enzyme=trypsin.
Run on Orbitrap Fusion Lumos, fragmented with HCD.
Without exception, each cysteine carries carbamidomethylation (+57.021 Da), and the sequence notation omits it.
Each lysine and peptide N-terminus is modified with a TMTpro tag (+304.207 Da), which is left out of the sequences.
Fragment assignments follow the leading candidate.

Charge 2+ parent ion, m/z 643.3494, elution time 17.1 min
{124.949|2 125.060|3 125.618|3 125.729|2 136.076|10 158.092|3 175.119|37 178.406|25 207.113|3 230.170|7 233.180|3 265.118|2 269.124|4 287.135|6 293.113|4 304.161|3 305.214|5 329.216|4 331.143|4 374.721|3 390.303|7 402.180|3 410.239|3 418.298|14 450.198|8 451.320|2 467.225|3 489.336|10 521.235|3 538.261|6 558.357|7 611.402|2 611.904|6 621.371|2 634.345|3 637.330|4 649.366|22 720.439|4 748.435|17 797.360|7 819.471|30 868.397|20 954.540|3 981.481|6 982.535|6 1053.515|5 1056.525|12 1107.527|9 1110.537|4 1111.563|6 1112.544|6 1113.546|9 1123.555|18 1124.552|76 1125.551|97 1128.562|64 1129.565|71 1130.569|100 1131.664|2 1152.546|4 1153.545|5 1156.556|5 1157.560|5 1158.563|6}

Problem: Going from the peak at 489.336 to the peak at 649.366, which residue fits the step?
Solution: Peak-to-peak difference 160.030; matches cysteine (C) with carbamidomethylation, residue mass 160.031.

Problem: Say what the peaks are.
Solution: Y immonium = 136.08, y1-17 = 158.09, y1 = 175.12, y2-17 = 287.14, y2 = 304.16, whole tag = 305.21, int. ACV = 331.14, a1 = 390.30, int. ACVA = 402.18, b1 = 418.30, y3-17 = 450.20, y3 = 467.23, b2 = 489.34, y4-17 = 521.24, y4 = 538.26, a3 = 621.37, precursor-18^2 = 634.35, y5 = 637.33, b3 = 649.37, a4 = 720.44, b4 = 748.44, y6 = 797.36, b5 = 819.47, y7 = 868.40, a6 = 954.54, b6 = 982.54

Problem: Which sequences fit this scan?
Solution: LACVAYER
Est. probability: 0.99